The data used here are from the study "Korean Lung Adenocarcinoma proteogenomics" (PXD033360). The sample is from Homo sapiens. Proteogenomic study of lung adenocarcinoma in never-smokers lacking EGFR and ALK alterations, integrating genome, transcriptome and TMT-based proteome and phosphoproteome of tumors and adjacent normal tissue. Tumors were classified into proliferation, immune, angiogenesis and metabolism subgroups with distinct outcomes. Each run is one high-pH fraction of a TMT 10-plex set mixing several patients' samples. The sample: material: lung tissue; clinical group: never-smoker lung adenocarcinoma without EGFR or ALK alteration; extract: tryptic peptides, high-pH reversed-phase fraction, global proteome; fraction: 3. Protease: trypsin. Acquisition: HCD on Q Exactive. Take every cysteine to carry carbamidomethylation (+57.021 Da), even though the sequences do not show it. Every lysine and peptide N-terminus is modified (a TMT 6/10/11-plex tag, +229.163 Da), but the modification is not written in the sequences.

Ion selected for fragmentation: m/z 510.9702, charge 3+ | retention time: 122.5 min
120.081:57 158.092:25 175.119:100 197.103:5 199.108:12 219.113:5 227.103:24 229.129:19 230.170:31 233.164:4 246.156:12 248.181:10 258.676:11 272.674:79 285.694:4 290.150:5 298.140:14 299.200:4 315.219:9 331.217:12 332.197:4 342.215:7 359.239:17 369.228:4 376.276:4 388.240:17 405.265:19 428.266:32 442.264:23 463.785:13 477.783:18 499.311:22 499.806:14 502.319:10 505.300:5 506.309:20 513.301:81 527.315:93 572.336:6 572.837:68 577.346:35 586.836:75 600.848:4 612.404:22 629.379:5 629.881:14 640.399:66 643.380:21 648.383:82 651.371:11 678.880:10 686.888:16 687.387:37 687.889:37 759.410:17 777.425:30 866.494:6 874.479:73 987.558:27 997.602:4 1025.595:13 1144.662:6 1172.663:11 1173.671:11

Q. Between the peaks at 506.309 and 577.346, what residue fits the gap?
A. Taking the difference yields 71.037, in agreement with alanine (A), residue mass 71.037.

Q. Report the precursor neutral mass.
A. 1529.889 Da. Working: subtract the proton mass 1.00728 from the m/z, then multiply by 3.

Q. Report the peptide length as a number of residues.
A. 12 amino acid residues.

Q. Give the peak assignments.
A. {"y_1+": 175.119, "y_2+": 246.156, "y_3+": 359.239, "y_4+": 506.309, "y_5+": 577.346, "y_6+": 648.383, "y_7+": 777.425, "y_8+": 874.479, "y_9+": 987.558, "y_10++": 572.336, "y_11++": 600.848, "b_1+": 331.217, "b_2+": 388.240, "b_3++": 272.674, "b_6++": 442.264, "b_7++": 477.783, "b_8+": 1025.595, "b_8++": 513.301, "b_9+": 1172.663, "b_9++": 586.836, "b_10++": 643.380, "y_1-NH3+": 158.092, "y_2-NH3+": 229.129, "y_3-NH3+": 342.215, "y_7-H2O+": 759.410, "b_3-NH3+": 527.315, "b_4-NH3+": 640.399, "b_5-NH3++": 369.228, "b_6-NH3+": 866.494, "a_8+": 997.602, "a_9+": 1144.662, "precursor-NH3+++": 505.300, "int(PE-CO)": 199.108, "int(AF)": 219.113, "int(PE)": 227.103, "int(AAF)": 290.150, "int(PEA)": 298.140, "int(AFL)": 332.197, "imm. F": 120.081, "intact tag": 230.170, "b_9+ 13C": 1173.671}

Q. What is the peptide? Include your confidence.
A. TGRLPEAAFLAR
Est. probability: 0.99

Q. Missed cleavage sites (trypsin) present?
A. Yes, 1: after R3.

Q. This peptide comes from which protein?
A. Coatomer subunit beta' (COPB2, P35606), residues 748 to 759.